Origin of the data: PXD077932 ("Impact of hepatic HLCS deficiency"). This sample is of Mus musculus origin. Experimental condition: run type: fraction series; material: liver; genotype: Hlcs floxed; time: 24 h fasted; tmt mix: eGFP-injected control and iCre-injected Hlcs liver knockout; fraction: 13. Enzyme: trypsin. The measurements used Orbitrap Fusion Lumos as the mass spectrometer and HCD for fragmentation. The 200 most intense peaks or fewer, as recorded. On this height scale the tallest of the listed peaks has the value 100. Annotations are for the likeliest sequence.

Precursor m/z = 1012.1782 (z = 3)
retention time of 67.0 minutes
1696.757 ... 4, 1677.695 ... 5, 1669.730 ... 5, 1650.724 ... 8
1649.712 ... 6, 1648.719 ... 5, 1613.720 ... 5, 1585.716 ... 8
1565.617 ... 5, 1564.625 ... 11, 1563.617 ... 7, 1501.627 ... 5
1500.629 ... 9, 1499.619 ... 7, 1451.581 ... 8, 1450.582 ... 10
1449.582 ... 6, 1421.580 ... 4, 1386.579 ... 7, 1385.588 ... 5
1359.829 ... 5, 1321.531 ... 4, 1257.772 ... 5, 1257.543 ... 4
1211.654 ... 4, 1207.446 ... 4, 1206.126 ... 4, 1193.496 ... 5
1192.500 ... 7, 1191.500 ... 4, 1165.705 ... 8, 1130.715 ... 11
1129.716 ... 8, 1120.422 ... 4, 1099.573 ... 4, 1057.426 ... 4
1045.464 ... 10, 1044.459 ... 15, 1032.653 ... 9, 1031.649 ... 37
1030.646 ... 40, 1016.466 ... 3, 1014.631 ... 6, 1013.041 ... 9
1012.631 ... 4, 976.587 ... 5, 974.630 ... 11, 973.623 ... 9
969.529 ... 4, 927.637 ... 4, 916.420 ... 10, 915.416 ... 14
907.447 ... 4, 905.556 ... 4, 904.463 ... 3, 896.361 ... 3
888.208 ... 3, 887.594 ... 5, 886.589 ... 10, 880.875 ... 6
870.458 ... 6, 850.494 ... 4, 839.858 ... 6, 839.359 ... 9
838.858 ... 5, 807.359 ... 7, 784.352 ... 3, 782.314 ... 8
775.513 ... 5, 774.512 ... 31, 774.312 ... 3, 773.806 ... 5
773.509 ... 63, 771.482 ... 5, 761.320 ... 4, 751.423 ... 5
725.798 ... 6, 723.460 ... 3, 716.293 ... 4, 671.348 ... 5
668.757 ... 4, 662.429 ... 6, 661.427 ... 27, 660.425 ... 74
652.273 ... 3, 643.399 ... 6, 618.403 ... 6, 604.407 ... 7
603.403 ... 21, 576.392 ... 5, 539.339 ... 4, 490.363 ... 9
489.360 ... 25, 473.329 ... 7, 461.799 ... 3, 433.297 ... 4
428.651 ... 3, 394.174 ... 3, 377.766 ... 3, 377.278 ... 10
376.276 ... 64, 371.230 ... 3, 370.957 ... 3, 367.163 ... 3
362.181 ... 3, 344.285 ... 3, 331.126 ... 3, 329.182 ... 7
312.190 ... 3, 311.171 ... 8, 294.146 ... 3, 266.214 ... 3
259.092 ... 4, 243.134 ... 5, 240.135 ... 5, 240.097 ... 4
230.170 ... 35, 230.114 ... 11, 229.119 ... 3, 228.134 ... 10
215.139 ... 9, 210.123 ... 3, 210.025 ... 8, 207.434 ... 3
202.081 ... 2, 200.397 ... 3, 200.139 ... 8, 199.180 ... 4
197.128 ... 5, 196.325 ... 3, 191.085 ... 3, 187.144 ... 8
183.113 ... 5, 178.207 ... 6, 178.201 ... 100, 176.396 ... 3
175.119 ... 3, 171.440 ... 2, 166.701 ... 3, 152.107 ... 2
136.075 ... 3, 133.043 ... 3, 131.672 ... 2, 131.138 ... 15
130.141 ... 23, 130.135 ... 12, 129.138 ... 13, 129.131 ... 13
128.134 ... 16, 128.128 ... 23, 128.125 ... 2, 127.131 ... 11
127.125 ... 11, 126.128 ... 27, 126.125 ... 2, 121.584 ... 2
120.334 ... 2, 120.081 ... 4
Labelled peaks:
| m/z | ion |
|---|---|
| 376.276 | y(1) |
| 489.360 | y(2) |
| 603.403 | y(3) |
| 660.425 | y(4) |
| 773.509 | y(5) |
| 886.589 | y(6) |
| 973.623 | y(7) |
| 1030.646 | y(8) |
| 1129.716 | y(9) |
| 1257.772 | y(10) |
| 215.139 | b(2) |
| 329.182 | b(3) |
| 671.348 | b(6) |
| 915.416 | b(8) |
| 1044.459 | b(9) |
| 1191.500 | b(10) |
| 1449.582 | b(12) |
| 1563.617 | b(13) |
| 782.314 | b(13) 2+ |
| 838.858 | b(14) 2+ |
| 643.399 | y(4)-NH3 |
| 197.128 | b(2)-H2O |
| 311.171 | b(3)-H2O |
| 1385.588 | b(12)-CH4SO |
| 716.293 | b(12)-H2O 2+ |
| 1499.619 | b(13)-CH4SO |
| 773.806 | b(13)-NH3 2+ |
| 880.875 | b(15)-NH3 2+ |
| 187.144 | a(2) |
| 1016.466 | a(9) |
| 1421.580 | a(12) |
| 200.139 | NL-CO internal |
| 228.134 | NL internal |
| 230.114 | TQ internal |
| 259.092 | EE internal |
| 331.126 | TND internal |
| 371.230 | GSIL internal |
| 230.170 | cleaved tag |
| 126.125 | reporter ion |
| 126.128 | reporter ion |
| 127.125 | reporter ion |
| 127.131 | reporter ion |
| 128.125 | reporter ion |
| 128.128 | reporter ion |
| 128.134 | reporter ion |
| 129.131 | reporter ion |
| 129.138 | reporter ion |
| 130.135 | reporter ion |
| 130.141 | reporter ion |
| 131.138 | reporter ion |
| 377.278 | y(1) isotope |
| 490.363 | y(2) isotope |
| 604.407 | y(3) isotope |
| 661.427 | y(4) isotope |
| 662.429 | y(4) 2nd isotope |
| 774.312 | b(13)-NH3 2+ isotope |
| 774.512 | y(5) isotope |
| 775.513 | y(5) 2nd isotope |
| 839.359 | b(14) 2+ isotope |
| 839.858 | b(14) 2+ 2nd isotope |
| 887.594 | y(6) isotope |
| 916.420 | b(8) isotope |
| 1031.649 | y(8) isotope |
| 1032.653 | y(8) 2nd isotope |
| 1045.464 | b(9) isotope |
| 1130.715 | y(9) isotope |
| 1386.579 | b(12)-CH4SO isotope |
| 1450.582 | b(12) isotope |
| 1451.581 | b(12) 2nd isotope |
| 1500.629 | b(13)-CH4SO isotope |
| 1501.627 | b(13)-CH4SO 2nd isotope |
| 1564.625 | b(13) isotope |
| 1565.617 | b(13) 2nd isotope |
What it could be: {"ITNDAREDEM[Oxidation]EENLTQVGSILGNLK[TMT6plex]": 0.99}
PTMs: oxidation on M10 and a TMT 6/10/11-plex tag on K25
Calculated mass: 3033.5127 Da
Precursor error: +0.0 ppm
Share of listed intensity explained: 68%
Bond coverage: 19 of 24
Protein's organism: Mus musculus
Stretches of unproven order: I1-T2, D4-R6, E7-D8